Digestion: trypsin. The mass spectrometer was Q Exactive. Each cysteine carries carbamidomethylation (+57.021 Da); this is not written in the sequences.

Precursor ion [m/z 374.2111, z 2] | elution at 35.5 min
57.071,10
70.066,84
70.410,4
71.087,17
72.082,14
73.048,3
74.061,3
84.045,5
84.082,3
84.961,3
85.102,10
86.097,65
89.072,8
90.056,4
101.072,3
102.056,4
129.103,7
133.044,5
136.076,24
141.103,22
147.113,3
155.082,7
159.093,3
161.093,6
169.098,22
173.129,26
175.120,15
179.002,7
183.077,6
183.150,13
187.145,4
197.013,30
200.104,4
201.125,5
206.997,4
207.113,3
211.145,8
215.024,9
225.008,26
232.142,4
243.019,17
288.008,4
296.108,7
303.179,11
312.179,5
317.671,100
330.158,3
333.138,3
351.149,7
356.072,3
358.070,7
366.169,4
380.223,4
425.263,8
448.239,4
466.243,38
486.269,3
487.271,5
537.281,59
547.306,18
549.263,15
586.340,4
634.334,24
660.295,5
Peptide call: LPAYAGR - very strong, 99%
Modifications: none
Error: +0.2 ppm
Intensity explained: 57%
Fragment annotation: [(175.120, "y1"), (232.142, "y2"), (303.179, "y3"), (466.243, "y4"), (537.281, "y5"), (634.334, "y6"), (317.671, "y6++"), (211.145, "b2"), (183.150, "a2"), (141.103, "internal PA-CO"), (169.098, "internal PA"), (70.066, "P immonium"), (86.097, "L/I immonium"), (136.076, "Y immonium")]